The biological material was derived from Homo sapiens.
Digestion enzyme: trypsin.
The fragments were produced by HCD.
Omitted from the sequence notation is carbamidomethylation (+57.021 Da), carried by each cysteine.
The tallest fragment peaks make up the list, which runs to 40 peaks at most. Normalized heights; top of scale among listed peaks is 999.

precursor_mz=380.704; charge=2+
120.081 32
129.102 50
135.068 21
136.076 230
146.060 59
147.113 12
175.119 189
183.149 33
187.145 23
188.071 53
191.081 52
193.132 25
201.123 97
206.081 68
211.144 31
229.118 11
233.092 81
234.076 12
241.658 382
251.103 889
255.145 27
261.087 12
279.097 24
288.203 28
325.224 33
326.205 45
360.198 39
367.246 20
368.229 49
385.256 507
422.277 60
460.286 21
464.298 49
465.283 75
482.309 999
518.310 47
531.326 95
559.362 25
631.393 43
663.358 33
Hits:
  DYPPLR (prob. 95%)
Chemical formula: C35H53N9O10; Theoretical neutral mass: 759.3915 Da; Matched intensity: 77%
Labelled peaks: imm. Y (136.076), y1 (175.119), internal PL-CO (183.149), internal PL (211.144), y4²⁺ (241.658), a2 (251.103), b2-H2O (261.087), b2 (279.097), y2 (288.203), y3-H2O (367.246), y3-NH3 (368.229), y3 (385.256), y4-H2O (464.298), y4-NH3 (465.283), y4 (482.309)